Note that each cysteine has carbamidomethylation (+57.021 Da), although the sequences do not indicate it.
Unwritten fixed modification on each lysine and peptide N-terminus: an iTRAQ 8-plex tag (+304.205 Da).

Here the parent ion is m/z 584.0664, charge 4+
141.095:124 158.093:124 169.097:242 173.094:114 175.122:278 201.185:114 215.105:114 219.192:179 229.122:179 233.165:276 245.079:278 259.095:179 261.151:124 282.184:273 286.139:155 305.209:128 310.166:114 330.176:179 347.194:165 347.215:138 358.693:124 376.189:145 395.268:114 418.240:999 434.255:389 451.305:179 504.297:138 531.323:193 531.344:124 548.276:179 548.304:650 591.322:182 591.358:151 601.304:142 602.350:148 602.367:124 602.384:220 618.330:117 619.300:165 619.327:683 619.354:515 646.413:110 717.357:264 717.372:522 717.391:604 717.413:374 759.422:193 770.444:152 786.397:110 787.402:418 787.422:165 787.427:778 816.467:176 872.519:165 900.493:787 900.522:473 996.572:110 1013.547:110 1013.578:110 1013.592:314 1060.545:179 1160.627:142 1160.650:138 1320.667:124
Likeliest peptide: ENAPAIIFIDEVDAIATAR (99%)
PTMs: only the fixed ones
Monoisotopic mass: 2332.2581 Da
Precursor error: -9.3 ppm
Matched intensity: 52%
Cleavages seen: 14 of 18
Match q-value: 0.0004
Protein's organism: Arachis hypogaea
Stretches of unproven order: P4-A5, D10-E11, A16-A18
What each peak is: 158.093 y1-NH3; 169.097 int AP; 173.094 int AT; 175.122 y1; 215.105 int VD; 245.079 int DE; 282.184 int PAI; 286.139 int VDA; 330.176 y3-NH3; 376.189 int FID; 395.268 int PAII; 418.240 y4; 434.255 b1; 531.323 y5; 548.304 b2; 602.367 y6; 619.327 b3; 717.391 y7; 787.427 b5; 816.467 y8; 872.519 a6; 900.522 b6; 996.572 b7-NH3; 1013.592 b7; 1060.545 y10; 1160.650 b8; 1320.667 y12

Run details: Sample from Arachis hypogaea. The sample: run type: fraction series; material: shell; extract: high-pH reversed-phase peptide fraction; itraq channels: mixed treatment conditions. The digesting enzyme was trypsin. Run on TripleTOF 5600.